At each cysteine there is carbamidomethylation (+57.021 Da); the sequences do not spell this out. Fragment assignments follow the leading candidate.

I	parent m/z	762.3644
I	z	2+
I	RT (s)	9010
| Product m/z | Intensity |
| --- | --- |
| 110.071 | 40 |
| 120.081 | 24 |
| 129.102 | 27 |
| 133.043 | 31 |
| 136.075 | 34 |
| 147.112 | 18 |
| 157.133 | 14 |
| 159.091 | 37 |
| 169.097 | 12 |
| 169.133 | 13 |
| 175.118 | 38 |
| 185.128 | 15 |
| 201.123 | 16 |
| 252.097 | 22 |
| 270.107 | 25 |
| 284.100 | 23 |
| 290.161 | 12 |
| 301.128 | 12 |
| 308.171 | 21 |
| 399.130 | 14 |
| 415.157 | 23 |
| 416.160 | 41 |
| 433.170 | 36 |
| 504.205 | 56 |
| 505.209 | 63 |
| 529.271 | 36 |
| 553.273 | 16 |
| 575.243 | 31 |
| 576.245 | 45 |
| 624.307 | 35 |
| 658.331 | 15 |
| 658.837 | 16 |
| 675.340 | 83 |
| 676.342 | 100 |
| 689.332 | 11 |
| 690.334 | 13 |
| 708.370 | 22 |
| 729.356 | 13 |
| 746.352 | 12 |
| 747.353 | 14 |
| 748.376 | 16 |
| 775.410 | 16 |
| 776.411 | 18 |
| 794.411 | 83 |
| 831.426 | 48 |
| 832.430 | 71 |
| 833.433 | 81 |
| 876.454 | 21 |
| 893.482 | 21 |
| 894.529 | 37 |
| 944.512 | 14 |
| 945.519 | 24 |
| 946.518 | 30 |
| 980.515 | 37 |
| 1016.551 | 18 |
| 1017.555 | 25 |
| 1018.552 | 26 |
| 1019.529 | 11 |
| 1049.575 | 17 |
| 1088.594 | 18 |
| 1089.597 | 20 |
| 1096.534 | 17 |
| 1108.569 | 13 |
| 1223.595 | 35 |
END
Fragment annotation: 175.12 [y1], 553.27 [y5], 624.31 [y6], 794.41 [y8], 893.48 [y9], 980.52 [y10], 1108.57 [y11], 1223.60 [y12], 301.13 [b2], 416.16 [b3], 776.41 [y8-H2O], 876.45 [y9-NH3], 284.10 [b2-NH3], 399.13 [b3-NH3], 120.08 [immonium F], 159.09 [immonium W]
Top hit: WNDQSVGIASGSFR
Confidence: 0.99
Modifications: none | Chemical formula: C66H98N20O22 | Calculated monoisotopic mass: 1522.7165 Da | Error: -1.4 ppm | Matched intensity: 25% | Residues whose order the peaks leave open: W1-N2, G7-I8, S10-F13

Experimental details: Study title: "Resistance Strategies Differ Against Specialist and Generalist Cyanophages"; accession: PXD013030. Recorded for this sample: organism: Synechococcus; treatment: cyanophage infection. Digested with trypsin. The peptide ions were fragmented by HCD; the mass spectrometer was Q Exactive.